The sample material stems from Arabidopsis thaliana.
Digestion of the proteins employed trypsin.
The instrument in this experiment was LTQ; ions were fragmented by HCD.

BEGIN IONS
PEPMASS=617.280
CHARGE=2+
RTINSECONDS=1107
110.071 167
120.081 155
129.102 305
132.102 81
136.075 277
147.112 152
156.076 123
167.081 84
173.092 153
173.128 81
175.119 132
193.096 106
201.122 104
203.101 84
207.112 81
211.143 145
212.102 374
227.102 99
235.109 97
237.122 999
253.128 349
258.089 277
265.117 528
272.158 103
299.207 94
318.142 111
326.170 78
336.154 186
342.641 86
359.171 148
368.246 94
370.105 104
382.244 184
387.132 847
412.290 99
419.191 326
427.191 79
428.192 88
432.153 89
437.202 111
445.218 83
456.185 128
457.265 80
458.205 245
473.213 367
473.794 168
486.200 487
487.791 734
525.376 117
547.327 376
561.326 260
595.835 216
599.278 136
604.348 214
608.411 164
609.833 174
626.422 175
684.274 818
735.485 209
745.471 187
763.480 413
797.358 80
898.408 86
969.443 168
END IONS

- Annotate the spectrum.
  y1+: 156.076
y2+: 253.128
y4+: 427.191
y6+: 684.274
y6++: 342.641
y7+: 797.358
y8+: 898.408
y9+: 969.443
b2+: 265.117
b3+: 336.154
b4+: 437.202
b3-H2O+: 318.142
b4-H2O+: 419.191
a2+: 237.122
int(PC[Carbamidomethyl]SS): 432.153
int(IPC[Carbamidomethyl]S): 458.205
H immonium: 110.071
Y immonium: 136.075

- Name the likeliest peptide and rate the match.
  TYATIPC[Carbamidomethyl]SSPH [very strong]